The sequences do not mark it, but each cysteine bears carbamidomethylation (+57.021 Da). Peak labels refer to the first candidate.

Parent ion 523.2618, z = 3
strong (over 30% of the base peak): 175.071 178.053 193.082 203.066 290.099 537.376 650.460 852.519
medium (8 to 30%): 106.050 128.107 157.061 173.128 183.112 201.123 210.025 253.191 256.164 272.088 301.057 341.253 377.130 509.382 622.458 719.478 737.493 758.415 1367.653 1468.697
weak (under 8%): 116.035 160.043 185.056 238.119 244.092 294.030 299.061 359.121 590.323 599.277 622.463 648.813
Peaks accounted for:
| m/z | ion |
|---|---|
| 599.277 | y10++ |
| 648.813 | y11++ |
| 1367.653 | y12+ |
| 1468.697 | y13+ |
| 201.123 | b2+ |
| 183.112 | b2-H2O+ |
| 173.128 | a2+ |
ID: VTAVDLDRDSYTGR (strong, 90%)
Calculated monoisotopic mass: 1566.7638 Da
Precursor neutral mass: 1566.764 Da
Residues whose order the peaks leave open: D5-R14

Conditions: Cleaved with trypsin. The instrument used was Orbitrap Fusion. Charge deconvolution was applied to those fragments whose charge was readable.